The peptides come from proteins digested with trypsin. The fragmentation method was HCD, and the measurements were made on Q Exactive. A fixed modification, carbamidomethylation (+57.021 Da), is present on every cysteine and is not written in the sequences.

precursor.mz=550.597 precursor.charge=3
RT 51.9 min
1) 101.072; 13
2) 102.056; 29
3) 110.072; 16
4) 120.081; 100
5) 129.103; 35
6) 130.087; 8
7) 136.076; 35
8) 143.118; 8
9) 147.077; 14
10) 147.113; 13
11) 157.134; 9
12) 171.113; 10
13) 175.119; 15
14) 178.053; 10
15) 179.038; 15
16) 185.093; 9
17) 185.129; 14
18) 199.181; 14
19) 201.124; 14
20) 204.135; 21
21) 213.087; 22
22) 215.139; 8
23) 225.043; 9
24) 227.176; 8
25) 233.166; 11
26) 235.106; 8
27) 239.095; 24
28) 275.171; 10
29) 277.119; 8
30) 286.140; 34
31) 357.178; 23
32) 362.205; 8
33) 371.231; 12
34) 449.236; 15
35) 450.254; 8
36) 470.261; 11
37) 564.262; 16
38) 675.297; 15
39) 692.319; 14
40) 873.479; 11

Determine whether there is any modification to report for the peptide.
None.

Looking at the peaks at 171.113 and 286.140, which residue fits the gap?
The peaks are 115.027 apart, matching aspartate (D) with residue mass 115.027.

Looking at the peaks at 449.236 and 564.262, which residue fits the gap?
Difference 115.026, in line with aspartate (D) (residue mass 115.027).

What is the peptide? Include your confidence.
LGDIAPDFEQDSSAGK
Assignment confidence: very strong, 99%
Competing matches: none found

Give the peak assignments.
  101.072 immonium Q
  102.056 immonium E
  120.081 immonium F
  129.103 y1-H2O
  130.087 y1-NH3
  143.118 a2
  147.113 y1
  157.134 int IA-CO
  171.113 b2
  185.093 int PD-CO
  185.129 int IA
  204.135 y2
  213.087 int PD
  275.171 y3
  277.119 int FE
  286.140 b3
  357.178 int GDIA
  362.205 y4
  449.236 y5
  470.261 b5
  564.262 y6
  675.297 y7-NH3
  692.319 y7

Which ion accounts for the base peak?
The ion at m/z 120.081 is immonium F, corresponding to the immonium ion of phenylalanine.

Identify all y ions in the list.
y1, y2, y3, y4, y5, y6 and y7.